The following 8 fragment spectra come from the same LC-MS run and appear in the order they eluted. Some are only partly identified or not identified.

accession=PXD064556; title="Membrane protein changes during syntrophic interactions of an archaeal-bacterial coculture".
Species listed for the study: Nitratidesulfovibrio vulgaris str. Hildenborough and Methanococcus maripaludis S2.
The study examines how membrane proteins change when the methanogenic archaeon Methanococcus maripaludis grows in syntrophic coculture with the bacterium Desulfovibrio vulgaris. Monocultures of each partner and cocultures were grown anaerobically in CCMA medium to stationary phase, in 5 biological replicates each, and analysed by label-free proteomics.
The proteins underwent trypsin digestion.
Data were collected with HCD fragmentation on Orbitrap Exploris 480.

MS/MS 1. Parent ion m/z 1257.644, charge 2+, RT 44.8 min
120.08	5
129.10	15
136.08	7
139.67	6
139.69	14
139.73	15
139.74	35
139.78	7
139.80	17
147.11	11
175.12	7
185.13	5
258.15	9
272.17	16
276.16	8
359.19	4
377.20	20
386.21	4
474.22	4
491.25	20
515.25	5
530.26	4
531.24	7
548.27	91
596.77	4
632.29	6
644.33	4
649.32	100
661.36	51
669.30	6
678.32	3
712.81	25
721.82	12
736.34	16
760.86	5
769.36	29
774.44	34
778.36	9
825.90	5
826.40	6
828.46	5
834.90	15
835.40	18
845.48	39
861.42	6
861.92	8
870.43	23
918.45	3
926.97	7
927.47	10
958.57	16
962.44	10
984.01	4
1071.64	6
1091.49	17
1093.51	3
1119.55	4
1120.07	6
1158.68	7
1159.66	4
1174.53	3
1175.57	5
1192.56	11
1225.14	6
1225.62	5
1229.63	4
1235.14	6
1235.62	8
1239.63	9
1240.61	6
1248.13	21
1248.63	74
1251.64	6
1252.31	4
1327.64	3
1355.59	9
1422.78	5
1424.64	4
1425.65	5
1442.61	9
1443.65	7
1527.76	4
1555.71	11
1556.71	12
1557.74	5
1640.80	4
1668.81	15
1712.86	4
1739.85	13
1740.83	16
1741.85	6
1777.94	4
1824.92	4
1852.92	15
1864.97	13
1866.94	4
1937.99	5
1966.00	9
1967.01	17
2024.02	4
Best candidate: RVFMDSPEETYSLLALIGNTEK via the M+1 peak
Probability: 99%
Explained peaks:
| m/z | ion |
|---|---|
| 649.32 | b5+ |
| 548.27 | y5+ |
| 1248.63 | p-NH3++ |
| 661.36 | y6+ |
| 845.48 | y8+ |
| 774.44 | y7+ |
| 769.36 | b13-H2O++ |
| 712.81 | b12-H2O++ |
| 870.43 | b15++ |
| 1248.13 | p-H2O++ |
| 377.20 | y3+ |
| 491.25 | y4+ |
| 835.40 | b14++ isotope |
| 1091.49 | b9+ |
| 1967.01 | b17+ isotope |
| 736.34 | b6+ |
| 958.57 | y9+ |
| 129.10 | y1-H2O+ |
| 834.90 | b14++ |
| 1852.92 | b16+ |
| 1668.81 | b14+ |
| 1864.97 | y17+ |
| 1739.85 | b15+ |
| 1556.71 | b13+ isotope |
| 721.82 | b12++ |
| 1555.71 | b13+ |
| 147.11 | y1+ |
| 962.44 | b8+ |
| 927.47 | b16++ isotope |
| 778.36 | b13++ |
| 1355.59 | b11+ |
| 1442.61 | b12+ |
| 1966.00 | b17+ |
| 258.15 | y2-H2O+ |
| 276.16 | y2+ |
| 861.92 | b15-NH3++ |
| 1158.68 | y11+ |
| 136.08 | Imm-Y |
| 926.97 | b16++ |
| 531.24 | y5-NH3+ |
| 669.30 | b11-H2O++ |
| 861.42 | b15-H2O++ |
| 826.40 | b14-NH3++ |
| 1071.64 | y10+ |
| 632.29 | b5-NH3+ |
| 1422.78 | y13+ |
| 1425.65 | b12-H2O+ isotope |
| 828.46 | y8-NH3+ |
| 825.90 | b14-H2O++ |
| 1175.57 | b21-NH3++ |
| 120.08 | Imm-F |
| 185.13 | LA internal |
| 1424.64 | b12-H2O+ |
| 530.26 | y5-H2O+ |
| 474.22 | y4-NH3+ |
| 1640.80 | a14+ |
| 1119.55 | b20++ |
| 644.33 | y6-NH3+ |
| 359.19 | y3-H2O+ |
| 1777.94 | y16+ |
| 1824.92 | a16+ |
| 918.45 | b16-NH3++ |
| 1174.53 | b10-H2O+ |

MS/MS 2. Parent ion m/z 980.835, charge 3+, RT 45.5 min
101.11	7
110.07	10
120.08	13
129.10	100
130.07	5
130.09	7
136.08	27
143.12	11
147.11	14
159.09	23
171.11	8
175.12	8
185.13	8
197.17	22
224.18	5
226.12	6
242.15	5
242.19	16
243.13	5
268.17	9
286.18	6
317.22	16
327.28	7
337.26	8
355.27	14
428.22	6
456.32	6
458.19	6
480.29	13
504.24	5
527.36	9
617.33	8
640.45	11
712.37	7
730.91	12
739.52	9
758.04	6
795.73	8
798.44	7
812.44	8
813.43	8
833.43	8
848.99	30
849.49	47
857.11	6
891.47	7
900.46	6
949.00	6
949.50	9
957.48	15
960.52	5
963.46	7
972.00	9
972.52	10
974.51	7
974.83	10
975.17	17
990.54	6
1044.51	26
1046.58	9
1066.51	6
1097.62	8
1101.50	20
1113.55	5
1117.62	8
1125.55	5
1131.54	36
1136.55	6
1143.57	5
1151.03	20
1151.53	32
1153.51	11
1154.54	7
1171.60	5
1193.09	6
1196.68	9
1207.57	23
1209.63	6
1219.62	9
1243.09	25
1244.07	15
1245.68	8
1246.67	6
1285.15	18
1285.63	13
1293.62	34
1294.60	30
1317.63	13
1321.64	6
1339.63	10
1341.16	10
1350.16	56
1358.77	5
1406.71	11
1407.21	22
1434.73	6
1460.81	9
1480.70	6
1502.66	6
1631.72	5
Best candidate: KILTALVNDEVLEYWSSGSTTMYGLK + a sodium ion in place of a proton (+21.982 Da) (site open)
Probability: 90%
Explained peaks:
| m/z | ion |
|---|---|
| 129.10 | y1-H2O+ |
| 1350.16 | y24++ |
| 1131.54 | y11+ |
| 1293.62 | y23++ |
| 1151.53 | y20++ isotope |
| 136.08 | Imm-Y |
| 1044.51 | y10+ |
| 1243.09 | y22++ |
| 159.09 | Imm-W |
| 1207.57 | y21++ |
| 1407.21 | y25++ isotope |
| 1101.50 | y19++ |
| 1151.03 | y20++ |
| 975.17 | p-NH3+++ |
| 317.22 | y3+ |
| 242.19 | b2+ |
| 957.48 | y9+ |
| 355.27 | b3+ |
| 147.11 | y1+ |
| 1317.63 | y12+ |
| 480.29 | y4+ |
| 730.91 | b13++ |
| 1406.71 | y25++ |
| 143.12 | GL-CO internal |
| 640.45 | b6+ |
| 1341.16 | b24++ |
| 974.83 | p-H2O+++ |
| 527.36 | b5+ |
| 949.50 | b16++ isotope |
| 739.52 | b7+ |
| 1460.81 | b13+ |
| 1196.68 | b11+ |
| 268.17 | LTA-H2O internal |
| 812.44 | b14++ |
| 1097.62 | b10+ |
| 185.13 | AL internal |
| 171.11 | GL internal |
| 813.43 | y7+ |
| 337.26 | b3-H2O+ |
| 327.28 | a3+ |
| 101.11 | a1+ |
| 130.09 | y1-NH3+ |
| 712.37 | y6+ |
| 458.19 | VNDE internal |
| 949.00 | b16++ |
| 456.32 | b4+ |
| 900.46 | y8+ |
| 1480.70 | y13+ |
| 286.18 | LTA internal |
| 1631.72 | y14+ |
| 224.18 | b2-H2O+ |
| 1113.55 | y11-H2O+ |

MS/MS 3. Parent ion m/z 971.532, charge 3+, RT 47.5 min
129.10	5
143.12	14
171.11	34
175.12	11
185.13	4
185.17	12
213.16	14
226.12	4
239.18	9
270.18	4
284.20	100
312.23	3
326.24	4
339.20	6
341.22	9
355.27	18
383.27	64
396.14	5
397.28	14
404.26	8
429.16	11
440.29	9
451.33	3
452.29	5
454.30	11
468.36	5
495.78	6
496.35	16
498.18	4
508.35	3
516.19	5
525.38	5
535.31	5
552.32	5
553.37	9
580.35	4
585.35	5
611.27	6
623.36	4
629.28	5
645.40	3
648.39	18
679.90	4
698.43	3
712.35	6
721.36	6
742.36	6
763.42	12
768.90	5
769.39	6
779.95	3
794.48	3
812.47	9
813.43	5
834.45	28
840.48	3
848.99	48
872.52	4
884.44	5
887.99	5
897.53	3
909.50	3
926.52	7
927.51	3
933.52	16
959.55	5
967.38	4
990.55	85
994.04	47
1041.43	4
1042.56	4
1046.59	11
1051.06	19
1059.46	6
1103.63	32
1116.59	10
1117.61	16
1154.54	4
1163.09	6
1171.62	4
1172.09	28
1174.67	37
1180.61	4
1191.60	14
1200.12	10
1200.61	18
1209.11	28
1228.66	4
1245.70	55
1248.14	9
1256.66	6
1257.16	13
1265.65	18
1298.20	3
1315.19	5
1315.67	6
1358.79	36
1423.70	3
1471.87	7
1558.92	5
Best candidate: AVLVLGQMNPDTDSIIAAIGVADLMTKR
Probability: 75%
Explained peaks:
| m/z | ion |
|---|---|
| 284.20 | b3+ |
| 990.55 | y9+ |
| 383.27 | b4+ |
| 1245.70 | y12+ |
| 994.04 | y19++ |
| 1174.67 | y11+ |
| 1358.79 | y13+ |
| 171.11 | b2+ |
| 1103.63 | y10+ |
| 1172.09 | y22-NH3++ |
| 834.45 | y7+ |
| 1209.11 | y23++ |
| 1051.06 | y20++ |
| 648.39 | y5+ |
| 1265.65 | y24++ |
| 1200.61 | y23-NH3++ |
| 355.27 | a4+ |
| 496.35 | b5+ |
| 933.52 | y8+ |
| 143.12 | a2+ |
| 213.16 | VL internal |
| 1257.16 | y24-NH3++ |
| 185.17 | VL-CO internal |
| 763.42 | y6+ |
| 175.12 | y1+ |
| 429.16 | PDTD internal |
| 1200.12 | y23-H2O++ |
| 1116.59 | y21++ |
| 812.47 | b8+ |
| 553.37 | b6+ |
| 341.22 | AIGV internal |
| 1471.87 | y14+ |
| 926.52 | b9+ |
| 1256.66 | y24-H2O++ |
| 495.78 | y9++ |
| 468.36 | a5+ |
| 535.31 | y4+ |
| 629.28 | PDTDSI internal |
| 1558.92 | y15+ |
| 552.32 | y10++ |
| 887.99 | y17++ |
| 525.38 | a6+ |
| 1315.19 | y25++ |
| 516.19 | PDTDS internal |
| 326.24 | LVL internal |
| 1180.61 | y22++ |
| 623.36 | y12++ |
| 679.90 | y13++ |
| 270.18 | VLG internal |
| 185.13 | IA internal |
| 312.23 | VLV internal |
| 1423.70 | b14-H2O+ |
| 779.95 | y15++ |

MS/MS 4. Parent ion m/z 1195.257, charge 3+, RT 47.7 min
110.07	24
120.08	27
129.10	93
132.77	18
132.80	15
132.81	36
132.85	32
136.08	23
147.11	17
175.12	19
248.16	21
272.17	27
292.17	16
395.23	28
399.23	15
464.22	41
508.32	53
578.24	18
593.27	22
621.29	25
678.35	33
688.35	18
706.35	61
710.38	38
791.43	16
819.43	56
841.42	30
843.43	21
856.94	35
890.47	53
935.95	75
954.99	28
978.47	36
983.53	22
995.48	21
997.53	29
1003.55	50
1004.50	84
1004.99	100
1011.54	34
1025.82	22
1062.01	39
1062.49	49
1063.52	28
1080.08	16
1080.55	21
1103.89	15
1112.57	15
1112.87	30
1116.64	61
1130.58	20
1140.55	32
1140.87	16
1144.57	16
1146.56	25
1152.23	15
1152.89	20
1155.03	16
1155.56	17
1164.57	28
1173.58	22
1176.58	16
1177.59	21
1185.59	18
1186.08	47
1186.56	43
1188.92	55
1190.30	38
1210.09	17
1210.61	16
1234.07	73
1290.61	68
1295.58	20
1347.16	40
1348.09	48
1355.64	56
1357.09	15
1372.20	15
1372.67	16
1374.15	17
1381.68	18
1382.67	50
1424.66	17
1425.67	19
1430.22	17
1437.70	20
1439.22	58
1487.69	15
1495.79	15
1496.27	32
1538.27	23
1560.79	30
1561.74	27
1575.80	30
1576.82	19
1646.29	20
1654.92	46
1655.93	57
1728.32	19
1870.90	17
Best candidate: KYGDEILALLGTADDHPVLHEMWHMSDLFTK via the M+1 peak
Probability: 99%
Explained peaks:
| m/z | ion |
|---|---|
| 129.10 | y1-H2O+ |
| 1004.50 | y16++ |
| 935.95 | y15++ |
| 1234.07 | y21++ |
| 1290.61 | y22++ |
| 706.35 | b6+ |
| 1116.64 | b10+ |
| 1439.22 | y25++ |
| 819.43 | b7+ |
| 1188.92 | p-H2O+++ |
| 508.32 | y4+ |
| 890.47 | b8+ |
| 1003.55 | b9+ |
| 1382.67 | y24++ |
| 464.22 | b4+ |
| 1347.16 | y23++ |
| 1062.01 | y17++ |
| 710.38 | y6+ |
| 978.47 | y8+ |
| 856.94 | b16++ |
| 1011.54 | b19++ |
| 678.35 | a6+ |
| 1575.80 | b15+ |
| 841.42 | y7+ |
| 954.99 | b18++ |
| 1164.57 | y9+ |
| 395.23 | y3+ |
| 120.08 | Imm-F |
| 1146.56 | y9-H2O+ |
| 110.07 | Imm-H |
| 136.08 | Imm-Y |
| 593.27 | b5+ |
| 248.16 | y2+ |
| 995.48 | y16-H2O++ |
| 1646.29 | y29++ |
| 1295.58 | y10+ |
| 1425.67 | y11+ isotope |
| 688.35 | b6-H2O+ |
| 147.11 | y1+ |
| 1210.09 | b22++ |
| 1374.15 | y24-NH3++ |
| 1424.66 | y11+ |
| 1430.22 | y25-H2O++ |
| 1870.90 | y15+ |
| 1144.57 | b21++ |
| 791.43 | a7+ |
| 1155.03 | y19++ |
| 292.17 | b2+ |
| 1080.08 | b20++ |
| 1152.23 | y30+++ |

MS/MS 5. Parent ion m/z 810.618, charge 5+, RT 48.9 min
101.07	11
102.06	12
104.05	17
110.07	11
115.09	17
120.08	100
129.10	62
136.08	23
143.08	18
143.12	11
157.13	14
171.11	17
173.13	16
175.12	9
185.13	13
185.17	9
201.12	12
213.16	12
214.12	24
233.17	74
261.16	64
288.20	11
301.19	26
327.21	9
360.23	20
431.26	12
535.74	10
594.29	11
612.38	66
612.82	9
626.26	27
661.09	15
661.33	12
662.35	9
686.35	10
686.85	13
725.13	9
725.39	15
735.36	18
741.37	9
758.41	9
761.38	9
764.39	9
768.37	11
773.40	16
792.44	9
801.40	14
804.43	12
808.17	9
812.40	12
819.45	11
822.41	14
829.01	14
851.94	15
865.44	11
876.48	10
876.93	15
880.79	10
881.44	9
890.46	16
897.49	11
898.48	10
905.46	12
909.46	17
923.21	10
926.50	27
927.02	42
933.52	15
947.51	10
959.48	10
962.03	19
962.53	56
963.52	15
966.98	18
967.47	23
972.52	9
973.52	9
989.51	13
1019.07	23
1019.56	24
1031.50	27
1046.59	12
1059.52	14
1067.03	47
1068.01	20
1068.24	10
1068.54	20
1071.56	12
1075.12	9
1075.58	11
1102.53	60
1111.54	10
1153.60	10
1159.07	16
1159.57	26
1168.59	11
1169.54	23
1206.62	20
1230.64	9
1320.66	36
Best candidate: FLVALGDMPARLPMAFLAAEDDSFYRHDGIDPVAIGR via the M+2 peak
Probability: 90%
Explained peaks:
| m/z | ion |
|---|---|
| 120.08 | Imm-F |
| 233.17 | a2+ |
| 612.38 | y6+ |
| 261.16 | b2+ |
| 1102.53 | y20++ |
| 1067.03 | y19++ |
| 1031.50 | y18++ |
| 926.50 | b9-H2O+ |
| 1159.57 | y21++ isotope |
| 136.08 | Imm-Y |
| 360.23 | b3+ |
| 966.98 | y17++ |
| 735.36 | y20+++ |
| 104.05 | Imm-M |
| 909.46 | y16++ |
| 1159.07 | y21++ |
| 851.94 | y15++ |
| 102.06 | Imm-E |
| 431.26 | b4+ |
| 1168.59 | y32+++ |
| 110.07 | Imm-H |
| 959.48 | y26+++ |
| 1153.60 | b11-H2O+ |
| 175.12 | y1+ |
| 792.44 | b15++ |

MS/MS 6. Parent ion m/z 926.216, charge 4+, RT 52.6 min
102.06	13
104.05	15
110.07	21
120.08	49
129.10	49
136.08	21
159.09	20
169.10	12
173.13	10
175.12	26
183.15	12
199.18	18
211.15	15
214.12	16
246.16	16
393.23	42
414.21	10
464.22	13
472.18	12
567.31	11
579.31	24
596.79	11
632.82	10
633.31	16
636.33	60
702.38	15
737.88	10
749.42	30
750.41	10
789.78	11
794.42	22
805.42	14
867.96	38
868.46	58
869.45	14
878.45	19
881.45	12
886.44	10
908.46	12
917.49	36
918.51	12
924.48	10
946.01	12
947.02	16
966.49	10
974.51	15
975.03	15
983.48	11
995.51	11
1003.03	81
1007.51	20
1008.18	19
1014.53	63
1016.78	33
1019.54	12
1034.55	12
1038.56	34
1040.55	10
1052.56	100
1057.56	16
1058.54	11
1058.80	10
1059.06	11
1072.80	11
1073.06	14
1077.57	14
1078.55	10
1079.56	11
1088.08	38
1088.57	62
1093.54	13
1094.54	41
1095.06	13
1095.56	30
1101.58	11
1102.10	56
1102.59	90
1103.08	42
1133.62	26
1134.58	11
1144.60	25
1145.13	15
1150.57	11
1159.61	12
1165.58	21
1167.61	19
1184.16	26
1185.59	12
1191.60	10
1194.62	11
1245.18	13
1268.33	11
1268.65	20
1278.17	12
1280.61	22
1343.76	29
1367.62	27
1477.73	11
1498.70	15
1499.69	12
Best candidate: RAADAFFEAERPLLFVGGGVVMSDASEELGWFAR via the M+1 peak
Probability: 99%
Explained peaks:
| m/z | ion |
|---|---|
| 1052.56 | b20++ |
| 1102.59 | b21++ isotope |
| 1003.03 | b19++ |
| 636.33 | y5+ |
| 868.46 | b15++ isotope |
| 1102.10 | b21++ |
| 120.08 | Imm-F |
| 393.23 | y3+ |
| 1094.54 | y9+ |
| 867.96 | b15++ |
| 917.49 | b16++ |
| 749.42 | y6+ |
| 1367.62 | y12+ |
| 175.12 | y1+ |
| 579.31 | y4+ |
| 1280.61 | y11+ |
| 794.42 | b14++ |
| 1165.58 | y10+ |
| 159.09 | Imm-W |
| 1268.65 | b24++ |
| 1007.51 | y8+ |
| 1167.61 | b22++ |
| 878.45 | y7+ |
| 246.16 | y2+ |
| 214.12 | VGG internal |
| 974.51 | b18++ |
| 1498.70 | y13+ |
| 104.05 | Imm-M |
| 102.06 | Imm-E |
| 946.01 | b17++ |
| 632.82 | b11++ |
| 414.21 | b4+ |
| 737.88 | b13++ |

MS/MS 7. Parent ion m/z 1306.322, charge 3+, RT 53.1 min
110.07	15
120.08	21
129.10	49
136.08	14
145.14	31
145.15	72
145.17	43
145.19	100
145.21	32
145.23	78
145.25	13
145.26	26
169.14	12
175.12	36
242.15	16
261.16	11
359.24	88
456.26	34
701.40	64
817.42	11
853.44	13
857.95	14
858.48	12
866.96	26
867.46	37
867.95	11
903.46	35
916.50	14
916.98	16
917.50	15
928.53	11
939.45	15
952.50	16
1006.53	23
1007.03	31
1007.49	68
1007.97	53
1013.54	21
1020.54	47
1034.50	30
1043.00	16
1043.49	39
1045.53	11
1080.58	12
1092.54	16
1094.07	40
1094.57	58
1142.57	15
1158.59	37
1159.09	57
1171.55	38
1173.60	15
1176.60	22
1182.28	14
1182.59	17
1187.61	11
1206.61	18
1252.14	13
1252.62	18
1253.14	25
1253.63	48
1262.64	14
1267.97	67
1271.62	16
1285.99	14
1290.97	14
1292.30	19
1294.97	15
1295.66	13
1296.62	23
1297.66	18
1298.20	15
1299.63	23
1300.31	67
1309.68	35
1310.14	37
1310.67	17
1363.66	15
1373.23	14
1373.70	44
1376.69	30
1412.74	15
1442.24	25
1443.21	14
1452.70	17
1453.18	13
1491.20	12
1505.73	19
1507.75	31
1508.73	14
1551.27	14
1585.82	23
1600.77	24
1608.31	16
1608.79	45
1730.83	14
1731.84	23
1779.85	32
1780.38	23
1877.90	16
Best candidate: DLARPLFAEYAEEKVVAHFEGMLQHMSDNLDALR via the M+1 peak
Probability: 85%
Not ruled out: DLARPLFAEYAEEKVVAHFEGMLQ[Deamidated]HMSDNLDALR (10%)
Explained peaks, taking the likeliest candidate:
| m/z | ion |
|---|---|
| 359.24 | y3+ |
| 1007.49 | y17++ |
| 1300.31 | p-NH3+++ |
| 701.40 | y6+ |
| 1094.57 | b19++ isotope |
| 1159.09 | b20++ isotope |
| 1020.54 | b18++ |
| 1094.07 | b19++ |
| 1043.49 | y18++ isotope |
| 1171.55 | y10+ |
| 1158.59 | b20++ |
| 867.46 | b8-NH3+ |
| 175.12 | y1+ |
| 903.46 | y8+ |
| 456.26 | b4+ |
| 1507.75 | y26-H2O++ |
| 1034.50 | y9+ |
| 1376.69 | b12+ |
| 866.96 | b15++ |
| 1600.77 | y14+ |
| 1299.63 | y11+ |
| 1176.60 | b10+ |
| 120.08 | Imm-F |
| 1013.54 | b9+ |
| 1505.73 | b13+ |
| 1252.62 | b22++ |
| 1043.00 | y18++ |
| 1092.54 | y19++ |
| 1608.31 | b28++ |
| 110.07 | Imm-H |
| 1443.21 | y25-H2O++ |
| 1730.83 | y30++ |
| 136.08 | Imm-Y |
| 916.50 | b16++ |
| 857.95 | b15-H2O++ |
| 817.42 | b14++ |

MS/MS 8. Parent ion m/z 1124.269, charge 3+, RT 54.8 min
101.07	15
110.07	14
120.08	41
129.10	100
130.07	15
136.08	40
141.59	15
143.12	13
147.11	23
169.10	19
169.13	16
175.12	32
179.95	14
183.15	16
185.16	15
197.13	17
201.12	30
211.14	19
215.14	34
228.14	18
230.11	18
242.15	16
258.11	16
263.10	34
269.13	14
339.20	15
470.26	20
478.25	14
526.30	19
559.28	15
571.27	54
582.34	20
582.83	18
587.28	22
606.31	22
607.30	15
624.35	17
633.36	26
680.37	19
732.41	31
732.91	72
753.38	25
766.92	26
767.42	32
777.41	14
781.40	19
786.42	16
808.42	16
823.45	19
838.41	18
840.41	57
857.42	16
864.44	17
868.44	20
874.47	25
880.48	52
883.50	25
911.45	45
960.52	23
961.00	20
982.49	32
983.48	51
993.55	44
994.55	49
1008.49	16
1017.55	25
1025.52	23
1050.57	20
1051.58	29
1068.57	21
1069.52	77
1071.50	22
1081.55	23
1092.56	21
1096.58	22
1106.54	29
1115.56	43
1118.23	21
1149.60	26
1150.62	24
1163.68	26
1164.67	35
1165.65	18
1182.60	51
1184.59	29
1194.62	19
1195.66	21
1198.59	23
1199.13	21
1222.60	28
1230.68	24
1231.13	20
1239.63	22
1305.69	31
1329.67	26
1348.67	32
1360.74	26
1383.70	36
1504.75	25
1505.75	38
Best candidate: TPATAEPLVLGITQASLTTSSFISAASFQETTK via the M+2 peak
Probability: 98%
Explained peaks:
| m/z | ion |
|---|---|
| 129.10 | y1-H2O+ |
| 1069.52 | y10+ |
| 840.41 | y7+ |
| 571.27 | b6+ |
| 880.48 | b9+ |
| 1182.60 | y11+ |
| 994.55 | b10+ isotope |
| 911.45 | y8+ |
| 993.55 | b10+ |
| 120.08 | Imm-F |
| 982.49 | y9+ |
| 1051.58 | b11+ isotope |
| 1163.68 | b12+ |
| 1329.67 | y12+ |
| 753.38 | y6+ |
| 147.11 | y1+ |
| 606.31 | y5+ |
| 1050.57 | b11+ |
| 781.40 | b8+ |
| 230.11 | SAA internal |
| 242.15 | a3+ |
| 101.07 | Imm-Q |
| 478.25 | y4+ |